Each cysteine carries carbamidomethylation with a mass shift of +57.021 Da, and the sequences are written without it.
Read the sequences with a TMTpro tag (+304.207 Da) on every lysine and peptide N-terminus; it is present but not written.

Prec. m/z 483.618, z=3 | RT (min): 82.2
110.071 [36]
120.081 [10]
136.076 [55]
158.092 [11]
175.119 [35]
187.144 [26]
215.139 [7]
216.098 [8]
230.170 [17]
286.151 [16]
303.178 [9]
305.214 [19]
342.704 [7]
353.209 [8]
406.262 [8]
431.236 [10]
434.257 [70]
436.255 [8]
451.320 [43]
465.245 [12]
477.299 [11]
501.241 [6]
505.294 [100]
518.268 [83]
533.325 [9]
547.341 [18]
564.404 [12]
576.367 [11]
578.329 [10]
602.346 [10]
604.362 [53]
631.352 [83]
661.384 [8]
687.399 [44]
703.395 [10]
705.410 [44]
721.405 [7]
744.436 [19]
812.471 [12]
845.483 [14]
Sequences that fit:
  EAVTILSQQR, probability 0.99
PTMs: only the fixed ones; Formula: C56[13C]7H110N16[15N]2O20; Calculated mass: 1447.8319 Da; Bonds covered: 9 of 9; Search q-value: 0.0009; From protein: Golgi-associated PDZ and coiled-coil motif-containing protein (GOPC, Q9HD26); Position in protein: 351-360; Taxon: Homo sapiens; Neutral mass: 1447.832 Da; Order not fixed by the main ion series: none
Interpreted peaks:
* 175.12 = y1
* 303.18 = y2
* 431.24 = y3
* 518.27 = y4
* 631.35 = y5
* 744.44 = y6
* 845.48 = y7
* 434.26 = b1
* 505.29 = b2
* 604.36 = b3
* 705.41 = b4
* 158.09 = y1-NH3
* 286.15 = y2-NH3
* 501.24 = y4-NH3
* 687.40 = b4-H2O
* 406.26 = a1
* 477.30 = a2
* 576.37 = a3
* 187.14 = internal TI-CO
* 215.14 = internal TI
* 216.10 = internal SQ
* 305.21 = intact tag

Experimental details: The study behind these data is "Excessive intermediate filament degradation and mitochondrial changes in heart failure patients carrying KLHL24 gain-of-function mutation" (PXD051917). Material from Homo sapiens was analysed. Protease for the digest: trypsin. Instrument and fragmentation method: Orbitrap Exploris 480, HCD.